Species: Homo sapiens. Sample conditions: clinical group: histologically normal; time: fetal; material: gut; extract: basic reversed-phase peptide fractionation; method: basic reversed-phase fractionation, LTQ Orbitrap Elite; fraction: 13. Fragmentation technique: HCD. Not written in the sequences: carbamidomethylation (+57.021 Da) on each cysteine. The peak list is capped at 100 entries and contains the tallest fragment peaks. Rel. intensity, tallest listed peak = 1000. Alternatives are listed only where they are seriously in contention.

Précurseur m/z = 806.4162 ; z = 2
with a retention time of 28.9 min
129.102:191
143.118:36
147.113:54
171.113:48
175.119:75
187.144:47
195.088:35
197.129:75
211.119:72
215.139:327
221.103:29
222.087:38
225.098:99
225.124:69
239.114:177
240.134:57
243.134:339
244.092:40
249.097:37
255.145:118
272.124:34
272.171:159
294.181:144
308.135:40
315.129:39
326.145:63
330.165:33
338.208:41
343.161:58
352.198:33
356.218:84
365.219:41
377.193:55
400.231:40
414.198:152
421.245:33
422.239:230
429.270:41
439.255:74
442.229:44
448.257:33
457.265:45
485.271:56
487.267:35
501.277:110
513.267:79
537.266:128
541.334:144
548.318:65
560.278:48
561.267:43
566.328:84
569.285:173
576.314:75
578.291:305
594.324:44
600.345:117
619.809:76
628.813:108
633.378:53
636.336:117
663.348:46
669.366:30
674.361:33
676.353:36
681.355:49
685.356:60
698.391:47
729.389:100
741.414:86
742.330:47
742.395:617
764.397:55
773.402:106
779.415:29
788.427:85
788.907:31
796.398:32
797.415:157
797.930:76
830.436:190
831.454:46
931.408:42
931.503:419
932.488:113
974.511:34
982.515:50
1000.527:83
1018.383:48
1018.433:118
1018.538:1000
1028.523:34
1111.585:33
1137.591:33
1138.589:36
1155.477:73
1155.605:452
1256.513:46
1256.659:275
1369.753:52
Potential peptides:
- ELLTHSTTEVTQPR 0.90
Modified residues: none
Chemical formula: C68H114N20O25
Precursor error: -5.3 ppm
Explained intensity: 33%
Precursor neutral mass: 1610.818 Da
Order not fixed by the main ion series: E1-L2
Assignments: 175.119 (y1) | 215.139 (a2) | 225.124 (b2-H2O) | 243.134 (b2) | 255.145 (y2-NH3) | 272.171 (y2) | 308.135 (THS-H2O internal) | 326.145 (THS internal) | 330.165 (TEV internal) | 338.208 (b3-H2O) | 352.198 (LTH internal) | 356.218 (b3) | 400.231 (y3) | 429.270 (a4) | 439.255 (b4-H2O) | 442.229 (b8++) | 457.265 (b4) | 501.277 (y4) | 566.328 (a5) | 569.285 (y10-H2O++) | 576.314 (b5-H2O) | 578.291 (y10++) | 594.324 (b5) | 600.345 (y5) | 619.809 (y11-H2O++) | 628.813 (y11++) | 663.348 (b6-H2O) | 676.353 (y12-H2O++) | 681.355 (b6) | 685.356 (y12++) | 729.389 (y6) | 764.397 (b7-H2O) | 797.415 (precursor-H2O++) | 830.436 (y7)